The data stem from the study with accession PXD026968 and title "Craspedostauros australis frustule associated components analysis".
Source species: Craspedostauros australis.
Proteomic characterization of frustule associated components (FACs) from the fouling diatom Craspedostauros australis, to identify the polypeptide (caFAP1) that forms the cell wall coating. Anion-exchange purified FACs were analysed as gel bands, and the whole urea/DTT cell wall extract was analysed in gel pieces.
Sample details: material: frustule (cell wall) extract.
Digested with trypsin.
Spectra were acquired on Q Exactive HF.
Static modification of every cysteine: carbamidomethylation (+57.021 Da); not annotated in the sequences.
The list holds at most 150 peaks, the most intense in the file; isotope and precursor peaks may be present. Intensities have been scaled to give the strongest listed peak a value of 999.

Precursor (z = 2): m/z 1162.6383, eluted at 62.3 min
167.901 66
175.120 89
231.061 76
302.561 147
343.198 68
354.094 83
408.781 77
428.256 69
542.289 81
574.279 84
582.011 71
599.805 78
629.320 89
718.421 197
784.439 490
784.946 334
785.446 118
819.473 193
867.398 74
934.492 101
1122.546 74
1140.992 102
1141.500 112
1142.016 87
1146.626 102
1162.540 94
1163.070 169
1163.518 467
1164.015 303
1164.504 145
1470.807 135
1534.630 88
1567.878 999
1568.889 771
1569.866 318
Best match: ALTAANSQPPVQLVDTPVSLFR
Probability: 0.90
Calculated monoisotopic mass: 2323.2536 Da
Bonds covered: 8 of 21
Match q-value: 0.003
Protein match: DUF7467 domain-containing protein (CAUS1442_LOCUS3012, A0A7R9WPN3)
Residues: 177-198
Organism: Craspedostauros australis
Measured neutral mass: 2323.262 Da
Peak annotations: 1567.878 is y14, 1568.889 is y14 iso1, 784.439 is y14(2+), 784.946 is y14(2+) iso1, 718.421 is y6, 819.473 is y7, 1470.807 is y13, 785.446 is y14(2+) iso2, 934.492 is y8, 629.320 is b7, 175.120 is y1, 542.289 is b6